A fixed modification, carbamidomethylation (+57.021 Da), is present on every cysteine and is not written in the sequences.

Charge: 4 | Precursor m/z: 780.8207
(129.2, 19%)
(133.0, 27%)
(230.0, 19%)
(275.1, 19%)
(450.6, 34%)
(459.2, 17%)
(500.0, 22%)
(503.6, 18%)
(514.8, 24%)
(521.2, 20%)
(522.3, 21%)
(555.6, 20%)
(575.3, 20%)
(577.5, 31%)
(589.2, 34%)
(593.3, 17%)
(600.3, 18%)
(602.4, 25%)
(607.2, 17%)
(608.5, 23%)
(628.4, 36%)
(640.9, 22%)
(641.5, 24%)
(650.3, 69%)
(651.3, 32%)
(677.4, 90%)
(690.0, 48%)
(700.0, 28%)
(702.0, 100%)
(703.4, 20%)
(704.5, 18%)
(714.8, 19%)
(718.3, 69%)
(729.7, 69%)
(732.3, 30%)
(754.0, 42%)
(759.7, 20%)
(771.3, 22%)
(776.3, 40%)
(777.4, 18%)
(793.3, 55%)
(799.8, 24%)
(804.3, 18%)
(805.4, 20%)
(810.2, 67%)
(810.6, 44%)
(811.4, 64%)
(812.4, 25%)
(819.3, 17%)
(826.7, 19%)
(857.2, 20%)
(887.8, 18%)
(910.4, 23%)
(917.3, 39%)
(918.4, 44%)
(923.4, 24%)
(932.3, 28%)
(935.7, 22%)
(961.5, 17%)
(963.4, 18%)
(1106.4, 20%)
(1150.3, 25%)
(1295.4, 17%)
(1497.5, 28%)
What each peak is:
m/z 522.3: y4
m/z 593.3: y5 +A
m/z 650.3: y6 +G
m/z 810.2: y7 +C
m/z 1497.5: y13
m/z 857.2: y15++ +SK
m/z 275.1: b2 +CN
m/z 917.3: b7
m/z 459.2: b7++
m/z 1295.4: b10 +YSQ
m/z 1106.4: b18++
m/z 1150.3: b9-NH3
m/z 133.0: a1
m/z 575.3: y5-H2O or b9-H2O++
m/z 771.3: b6-NH3 or b19+++
m/z 776.3: prec-H2O++++
Candidates:
#1 CNECSHEYSQLSKPSDCEVCGANNFK, 0.90
Modified residues: only the fixed ones | Monoisotopic mass: 3119.2478 Da | Precursor error: +1.9 ppm | Share of listed intensity explained: 24% | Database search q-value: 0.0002 | Source protein: 3-keto-disaccharide hydrolase domain-containing protein (Tery_3511, Q10YS3) | Location: 6-31 | Neutral mass: 3119.254 Da | Residues whose order the peaks leave open: C1-N2, E3-E7, Y8-Q10, S12-K13, P14-E18, N23-K26

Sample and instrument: The sample comes from Trichodesmium erythraeum IMS101. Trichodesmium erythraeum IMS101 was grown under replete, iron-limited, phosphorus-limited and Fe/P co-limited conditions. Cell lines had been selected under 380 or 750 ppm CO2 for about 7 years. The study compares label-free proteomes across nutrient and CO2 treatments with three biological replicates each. Proteins extracted, embedded in polyacrylamide tube gel, reduced, alkylated, trypsin digested, peptides extracted; label-free LC-MS/MS on Orbitrap Fusion. Sample details: strain: IMS101. Digestion protease: trypsin. Instrument of acquisition: Orbitrap Fusion. Fragment tolerance: 0.5 m/z.